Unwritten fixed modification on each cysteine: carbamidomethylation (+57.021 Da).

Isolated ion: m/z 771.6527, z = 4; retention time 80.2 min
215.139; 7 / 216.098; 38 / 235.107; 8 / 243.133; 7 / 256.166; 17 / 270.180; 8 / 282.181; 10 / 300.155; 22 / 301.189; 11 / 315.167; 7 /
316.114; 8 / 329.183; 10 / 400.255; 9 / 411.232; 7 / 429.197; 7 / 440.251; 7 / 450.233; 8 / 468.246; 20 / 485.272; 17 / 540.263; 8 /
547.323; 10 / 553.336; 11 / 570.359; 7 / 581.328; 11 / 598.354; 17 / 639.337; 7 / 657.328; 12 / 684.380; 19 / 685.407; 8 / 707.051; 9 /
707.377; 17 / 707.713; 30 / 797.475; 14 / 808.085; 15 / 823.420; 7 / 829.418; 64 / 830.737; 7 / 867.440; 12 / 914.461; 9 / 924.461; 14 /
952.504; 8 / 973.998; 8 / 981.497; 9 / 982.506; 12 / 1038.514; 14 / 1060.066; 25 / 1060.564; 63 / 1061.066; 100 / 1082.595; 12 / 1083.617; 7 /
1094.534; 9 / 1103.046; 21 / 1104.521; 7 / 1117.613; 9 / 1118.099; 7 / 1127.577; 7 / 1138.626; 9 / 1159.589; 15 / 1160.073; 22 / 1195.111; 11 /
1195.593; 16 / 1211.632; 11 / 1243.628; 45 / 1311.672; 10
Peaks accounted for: {"y3 +GPK": 301.19, "y4 +V": 400.26, "y5 +F": 547.32, "y6 +H": 684.38, "y7 +I": 797.48, "y10 +GEV": 1082.60, "y12 +ND": 1311.67, "y15^2 +M[Oxidation]FK": 867.44, "y16^2 +N": 924.46, "y17^2 +V": 974.00, "y18^2 +E": 1038.51, "y19^2 +E": 1103.05, "y20^2 +I": 1159.59, "y21^2 +A": 1195.11, "y22^2 +P": 1243.63, "y22^3": 829.42, "b3 +IGV": 270.18, "b5 +TN": 485.27, "b6 +I": 598.35, "b20^2": 1094.53, "y8-NH3^2": 440.25, "y20-CH4SO^2": 1127.58, "y22-CH4SO^2": 1211.63, "b5-NH3": 468.25, "b6-NH3": 581.33, "a6": 570.36, "int IPA": 282.18, "int VTN": 315.17, "int TNI": 329.18, "int PAIEE": 540.26, "int PAIEEV": 639.34}
Peptide: IGVTNIPAIEEVNM[Oxidation]FKNDGEVIHFVGPK, 99%
Mods: oxidation on M14; Chemical formula: C139H219N35O42S; Theoretical neutral mass: 3082.5798 Da; Precursor mass error: +0.6 ppm; Matched intensity: 45%; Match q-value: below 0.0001; Protein match: Nascent polypeptide-associated complex subunit beta (Esi_0063_0123, D7G5C4); Species: Ectocarpus siliculosus; Precursor neutral mass: 3082.582 Da; Residues the ladder does not order: I1-V3, T4-N5, M14-K16, N17-D18, G19-E20, G26-K28

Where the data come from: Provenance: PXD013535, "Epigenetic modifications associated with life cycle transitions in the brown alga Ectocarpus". The specimen is from Ectocarpus siliculosus. Experimental condition: strain: Ec32; material: histones from isolated nuclei; extract: acid-extracted histones, SDS-PAGE gel band, protease digest. Digested with trypsin. Mass spectrometer Q Exactive HF-X, fragmentation HCD.